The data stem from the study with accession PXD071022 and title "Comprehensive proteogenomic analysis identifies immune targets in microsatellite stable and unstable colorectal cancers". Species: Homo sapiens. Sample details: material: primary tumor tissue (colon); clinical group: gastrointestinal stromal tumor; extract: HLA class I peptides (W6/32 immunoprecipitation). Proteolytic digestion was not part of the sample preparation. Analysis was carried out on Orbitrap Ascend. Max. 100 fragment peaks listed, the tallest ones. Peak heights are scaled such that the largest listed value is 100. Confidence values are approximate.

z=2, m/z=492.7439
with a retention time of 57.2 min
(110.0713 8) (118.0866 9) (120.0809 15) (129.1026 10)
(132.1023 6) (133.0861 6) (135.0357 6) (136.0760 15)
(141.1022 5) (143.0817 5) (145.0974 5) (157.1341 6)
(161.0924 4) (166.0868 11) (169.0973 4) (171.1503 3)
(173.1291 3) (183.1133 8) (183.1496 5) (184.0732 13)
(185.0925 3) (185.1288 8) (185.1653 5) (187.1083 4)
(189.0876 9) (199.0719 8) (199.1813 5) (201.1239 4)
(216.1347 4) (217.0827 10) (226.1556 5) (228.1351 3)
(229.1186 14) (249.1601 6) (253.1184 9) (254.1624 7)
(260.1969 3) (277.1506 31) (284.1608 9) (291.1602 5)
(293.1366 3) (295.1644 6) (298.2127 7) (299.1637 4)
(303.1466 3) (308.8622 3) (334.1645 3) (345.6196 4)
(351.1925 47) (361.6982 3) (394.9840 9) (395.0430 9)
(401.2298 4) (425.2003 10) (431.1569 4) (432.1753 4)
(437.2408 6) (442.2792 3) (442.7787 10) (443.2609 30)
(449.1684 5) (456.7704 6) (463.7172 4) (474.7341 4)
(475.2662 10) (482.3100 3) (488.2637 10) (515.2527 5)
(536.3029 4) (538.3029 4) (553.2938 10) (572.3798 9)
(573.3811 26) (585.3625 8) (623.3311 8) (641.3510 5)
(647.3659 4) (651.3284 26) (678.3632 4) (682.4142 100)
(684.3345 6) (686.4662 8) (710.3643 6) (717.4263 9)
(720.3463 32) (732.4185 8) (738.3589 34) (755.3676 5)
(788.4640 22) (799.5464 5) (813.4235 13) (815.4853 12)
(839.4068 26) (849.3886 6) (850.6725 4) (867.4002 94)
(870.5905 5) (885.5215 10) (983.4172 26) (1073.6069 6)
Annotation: y1 at 118.0866; Imm-F at 120.0809; Imm-Y at 136.0760; y2-H2O at 229.1186; b2 at 254.1624; y3 at 334.1645; b3 at 401.2298; b7-H2O++ at 425.2003; b4 at 488.2637; a5 at 623.3311; b5 at 651.3284; a6 at 710.3643; b6-H2O at 720.3463; b6 at 738.3589; a7 at 839.4068; b7-H2O at 849.3886; b7 at 867.4002
Candidate peptides: {"RPFSYSEV": 0.99}
Molecular formula: C45H65N11O14; Precursor mass error: +2.0 ppm; Backbone bonds with an ion: 6 of 7; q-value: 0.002; Species: Homo sapiens; Neutral mass: 983.473 Da; Stretches of unproven order: R1-P2